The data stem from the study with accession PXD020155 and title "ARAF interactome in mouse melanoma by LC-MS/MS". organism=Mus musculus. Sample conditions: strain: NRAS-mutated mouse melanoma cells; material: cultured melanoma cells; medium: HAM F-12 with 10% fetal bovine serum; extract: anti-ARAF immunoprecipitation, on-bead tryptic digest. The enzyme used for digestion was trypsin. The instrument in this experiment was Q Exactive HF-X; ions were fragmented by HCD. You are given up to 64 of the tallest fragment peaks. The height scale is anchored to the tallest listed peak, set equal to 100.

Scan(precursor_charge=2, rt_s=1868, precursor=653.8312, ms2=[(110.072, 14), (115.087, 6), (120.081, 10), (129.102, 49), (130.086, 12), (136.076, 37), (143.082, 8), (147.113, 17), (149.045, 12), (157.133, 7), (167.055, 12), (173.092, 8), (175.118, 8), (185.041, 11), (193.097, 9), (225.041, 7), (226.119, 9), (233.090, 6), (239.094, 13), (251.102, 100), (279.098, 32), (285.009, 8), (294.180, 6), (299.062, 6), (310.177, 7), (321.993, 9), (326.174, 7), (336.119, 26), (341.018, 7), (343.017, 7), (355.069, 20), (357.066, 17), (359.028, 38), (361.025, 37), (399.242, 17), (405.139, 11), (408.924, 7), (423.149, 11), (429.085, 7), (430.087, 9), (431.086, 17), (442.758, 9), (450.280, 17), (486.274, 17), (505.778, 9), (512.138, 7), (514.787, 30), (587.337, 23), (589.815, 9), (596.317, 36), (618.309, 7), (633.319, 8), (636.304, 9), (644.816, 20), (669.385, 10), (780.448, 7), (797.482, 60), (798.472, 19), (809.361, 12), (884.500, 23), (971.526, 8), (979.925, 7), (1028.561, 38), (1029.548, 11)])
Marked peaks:
147.11: y_1 +K
294.18: y_2 +F
450.28: y_3 +R
587.34: y_4 +H
797.48: y_6 +PL
399.24: y_6²⁺
884.50: y_7 +S
442.76: y_7²⁺
971.53: y_8 +S
486.27: y_8²⁺
1028.56: y_9 +G
514.79: y_9²⁺
596.32: y_10²⁺ +Y
279.10: b_2 +DY
336.12: b_3 +G
423.15: b_4 +S
129.10: y_1-H2O
130.09: y_1-NH3
780.45: y_6-NH3
505.78: y_9-H2O²⁺
405.14: b_4-H2O
251.10: a_2
644.82: p-H2O²⁺
110.07: imm. H
120.08: imm. F
136.08: imm. Y
Interpretation: DYGSSPLHRFK, 99%
Modified residues: none
Precursor error: +1.0 ppm
From protein: Polypyrimidine tract-binding protein 1 (Ptbp1, P17225)
Residues: 453-463
Organism: Mus musculus
Neutral mass: 1305.648 Da
Order taken from the database: P6-L7